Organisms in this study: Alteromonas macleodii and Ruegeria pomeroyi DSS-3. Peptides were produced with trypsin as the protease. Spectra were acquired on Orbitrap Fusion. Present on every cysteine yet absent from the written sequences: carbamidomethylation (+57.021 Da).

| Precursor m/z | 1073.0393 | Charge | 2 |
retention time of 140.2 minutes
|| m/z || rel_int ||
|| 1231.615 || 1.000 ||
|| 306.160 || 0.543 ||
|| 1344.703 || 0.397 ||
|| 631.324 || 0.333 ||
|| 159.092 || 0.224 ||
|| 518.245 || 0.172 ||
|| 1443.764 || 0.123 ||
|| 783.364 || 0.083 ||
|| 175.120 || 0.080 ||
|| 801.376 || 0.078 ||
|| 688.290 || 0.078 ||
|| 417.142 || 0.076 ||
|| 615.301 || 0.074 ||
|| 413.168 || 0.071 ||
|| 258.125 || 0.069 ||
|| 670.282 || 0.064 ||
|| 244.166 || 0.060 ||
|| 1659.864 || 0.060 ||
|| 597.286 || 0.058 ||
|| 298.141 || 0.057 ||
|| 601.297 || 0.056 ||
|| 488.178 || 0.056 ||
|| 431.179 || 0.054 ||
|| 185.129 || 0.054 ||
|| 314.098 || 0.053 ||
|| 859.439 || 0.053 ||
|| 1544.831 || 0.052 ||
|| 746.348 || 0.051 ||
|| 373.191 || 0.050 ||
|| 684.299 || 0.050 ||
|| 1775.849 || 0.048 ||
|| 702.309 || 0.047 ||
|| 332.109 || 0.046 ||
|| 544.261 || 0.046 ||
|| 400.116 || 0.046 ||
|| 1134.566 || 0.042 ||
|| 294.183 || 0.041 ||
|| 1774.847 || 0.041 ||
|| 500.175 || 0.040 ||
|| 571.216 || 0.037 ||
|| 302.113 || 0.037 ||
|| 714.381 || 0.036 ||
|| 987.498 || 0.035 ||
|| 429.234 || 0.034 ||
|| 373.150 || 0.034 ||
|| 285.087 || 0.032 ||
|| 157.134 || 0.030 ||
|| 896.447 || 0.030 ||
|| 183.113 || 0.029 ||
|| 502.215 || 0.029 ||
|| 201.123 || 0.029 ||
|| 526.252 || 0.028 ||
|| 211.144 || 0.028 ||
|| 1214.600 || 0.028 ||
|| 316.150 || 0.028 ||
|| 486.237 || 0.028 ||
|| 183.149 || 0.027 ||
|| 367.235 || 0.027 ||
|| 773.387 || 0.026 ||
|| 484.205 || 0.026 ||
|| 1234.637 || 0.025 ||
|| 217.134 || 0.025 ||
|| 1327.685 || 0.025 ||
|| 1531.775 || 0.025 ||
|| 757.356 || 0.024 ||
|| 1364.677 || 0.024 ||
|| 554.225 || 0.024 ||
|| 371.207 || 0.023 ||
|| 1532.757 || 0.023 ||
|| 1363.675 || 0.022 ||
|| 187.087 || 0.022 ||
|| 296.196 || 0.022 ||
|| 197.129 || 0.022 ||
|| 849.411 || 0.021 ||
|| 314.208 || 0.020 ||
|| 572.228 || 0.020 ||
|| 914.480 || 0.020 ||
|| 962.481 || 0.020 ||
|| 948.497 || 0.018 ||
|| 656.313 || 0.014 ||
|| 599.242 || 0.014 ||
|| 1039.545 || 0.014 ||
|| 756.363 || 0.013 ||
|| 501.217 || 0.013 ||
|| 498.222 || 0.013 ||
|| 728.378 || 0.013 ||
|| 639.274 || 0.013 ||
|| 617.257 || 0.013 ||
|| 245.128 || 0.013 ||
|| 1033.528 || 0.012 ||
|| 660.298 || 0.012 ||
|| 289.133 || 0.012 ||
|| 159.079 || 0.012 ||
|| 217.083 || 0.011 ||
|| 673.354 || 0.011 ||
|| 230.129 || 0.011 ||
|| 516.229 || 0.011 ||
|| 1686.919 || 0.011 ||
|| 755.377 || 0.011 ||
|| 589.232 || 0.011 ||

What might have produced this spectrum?
IAWDDTVLPFQLDLPDMR
Assignment confidence: 99%

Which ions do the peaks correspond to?
157.134 -> a2; 159.092 -> W immonium; 175.120 -> y1; 183.113 -> internal TV-H2O; 183.149 -> internal LP-CO; 185.129 -> b2; 201.123 -> internal TV; 211.144 -> internal LP; 217.083 -> internal DT; 217.134 -> internal PF-CO; 230.129 -> internal AW-CO; 245.128 -> internal PF; 258.125 -> internal AW; 289.133 -> y2-NH3; 296.196 -> internal TVL-H2O; 298.141 -> internal DTV-H2O; 302.113 -> internal WD; 306.160 -> y2; 314.098 -> internal DDT-H2O; 314.208 -> internal TVL; 316.150 -> internal DTV; 332.109 -> internal DDT; 371.207 -> b3; 373.150 -> internal AWD; 373.191 -> internal PFQ; 417.142 -> internal WDD; 429.234 -> internal DTVL; 431.179 -> internal DDTV; 486.237 -> b4; 488.178 -> internal AWDD; 501.217 -> y4-NH3; 518.245 -> y4; 601.297 -> internal PFQLD; 631.324 -> y5; 684.299 -> b6-H2O; 702.309 -> b6; 714.381 -> internal PFQLDL; 746.348 -> y6; 773.387 -> a7; 783.364 -> b7-H2O; 801.376 -> b7; 859.439 -> y7; 896.447 -> b8-H2O; 914.480 -> b8; 987.498 -> y8; 1134.566 -> y9; 1214.600 -> y10-NH3; 1231.615 -> y10; 1327.685 -> y11-NH3; 1344.703 -> y11; 1443.764 -> y12; 1544.831 -> y13; 1659.864 -> y14; 1774.847 -> y15; 1775.849 -> y15 isotope